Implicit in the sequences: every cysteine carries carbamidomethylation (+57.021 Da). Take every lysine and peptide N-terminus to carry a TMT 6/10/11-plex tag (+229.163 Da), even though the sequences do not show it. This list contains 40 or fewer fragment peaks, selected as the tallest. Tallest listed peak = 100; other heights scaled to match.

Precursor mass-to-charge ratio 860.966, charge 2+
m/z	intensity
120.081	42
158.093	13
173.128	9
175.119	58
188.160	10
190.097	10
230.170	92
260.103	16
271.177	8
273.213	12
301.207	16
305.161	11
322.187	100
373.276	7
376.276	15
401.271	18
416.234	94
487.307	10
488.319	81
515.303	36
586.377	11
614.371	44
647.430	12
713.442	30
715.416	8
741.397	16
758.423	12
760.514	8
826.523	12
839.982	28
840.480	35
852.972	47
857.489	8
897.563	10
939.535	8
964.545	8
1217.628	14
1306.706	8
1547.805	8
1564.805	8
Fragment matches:
| m/z | ion |
|---|---|
| 175.119 | y1 +R |
| 322.187 | y2 +F |
| 301.207 | b1 +A |
| 416.234 | b2 +D |
| 515.303 | b3 +V |
| 614.371 | b4 +V |
| 713.442 | b5 +V |
| 826.523 | b6 +L |
| 897.563 | b7 +A |
| 158.093 | y1-NH3 |
| 305.161 | y2-NH3 |
| 273.213 | a1 |
| 487.307 | a3 |
| 586.377 | a4 |
| 120.081 | immonium F |
| 230.170 | intact tag |
Best match: ADVVVLAGAVCDFR
Posterior probability: 0.99
Modified residues: only the fixed ones | Elemental formula: C73[13C]4H126N19[15N]O22S | Explained intensity: 60% | Bonds covered: 9 of 13 | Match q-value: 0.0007 | Organism: Mus musculus | Measured neutral mass: 1719.917 Da | Residues whose order the peaks leave open: G8-D12

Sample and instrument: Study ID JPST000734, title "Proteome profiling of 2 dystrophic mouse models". The sample material stems from Mus musculus. Sample details: strain: C57BL/6 background; material: tibialis anterior muscle; health: mixed: healthy and Duchenne muscular dystrophy models; time: 16 weeks of age; multiplexed genotypes: wild type, mdx, mdx52 (3 mice each); fraction: IEF fraction 21. Protein digestion was performed with trypsin. Instrument = Q Exactive; fragmentation = HCD.